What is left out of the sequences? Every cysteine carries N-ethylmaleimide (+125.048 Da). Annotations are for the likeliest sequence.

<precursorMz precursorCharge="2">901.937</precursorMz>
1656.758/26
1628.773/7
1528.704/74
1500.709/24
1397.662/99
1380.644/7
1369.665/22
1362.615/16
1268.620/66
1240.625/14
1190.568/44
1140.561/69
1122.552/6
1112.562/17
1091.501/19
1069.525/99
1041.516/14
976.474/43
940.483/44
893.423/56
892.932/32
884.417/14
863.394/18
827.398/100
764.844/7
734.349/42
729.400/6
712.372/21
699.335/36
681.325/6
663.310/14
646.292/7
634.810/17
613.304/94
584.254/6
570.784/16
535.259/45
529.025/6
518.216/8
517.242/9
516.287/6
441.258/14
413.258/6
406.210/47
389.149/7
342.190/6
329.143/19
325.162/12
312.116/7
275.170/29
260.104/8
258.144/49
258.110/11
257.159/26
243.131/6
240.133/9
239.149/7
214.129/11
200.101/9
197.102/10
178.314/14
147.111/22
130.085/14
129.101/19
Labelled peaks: 147.111 (y1), 275.170 (y2), 406.210 (y3), 663.310 (y5), 734.349 (y6), 863.394 (y7), 976.474 (y8), 1091.501 (y9), 1190.568 (y10), 1362.615 (y12), 214.129 (b2), 342.190 (b3), 441.258 (b4), 613.304 (b6), 712.372 (b7), 827.398 (b8), 940.483 (b9), 1069.525 (b10), 1140.561 (b11), 570.784 (b11(2+)), 1268.620 (b12), 634.810 (b12(2+)), 1397.662 (b13), 699.335 (b13(2+)), 1528.704 (b14), 1656.758 (b15), 129.101 (y1-H2O), 130.085 (y1-NH3), 257.159 (y2-H2O), 258.144 (y2-NH3), 517.242 (y4-H2O), 197.102 (b2-NH3), 325.162 (b3-NH3), 1122.552 (b11-H2O), 1380.644 (b13-NH3), 413.258 (a4), 1112.562 (a11), 1240.625 (a12), 1369.665 (a13), 1500.709 (a14), 1628.773 (a15), 892.932 (p-H2O(2+)), 893.423 (p-NH3(2+)), 200.101 (int. AQ), 243.131 (int. LE), 258.110 (int. QE), 260.104 (int. MQ), 329.143 (int. EAQ), 389.149 (int. QEM)
First choice: GRQVGDVDLEAQEMQK (near certain)
Modifications: none
Molecular formula: C73H123N23O28S
Explained intensity: 90%
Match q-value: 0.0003
Order not shown by the fragments: G1-R2, G5-D6

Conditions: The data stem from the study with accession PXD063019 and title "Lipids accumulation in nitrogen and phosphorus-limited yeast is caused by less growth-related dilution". Species in the dataset: Yarrowia lipolytica and Rhodotorula toruloides. Sample details: strain: IFO0880; material: cells; method: label-free data-dependent acquisition, Orbitrap Fusion Lumos. The proteins had been digested by trypsin. The data were collected using HCD fragmentation.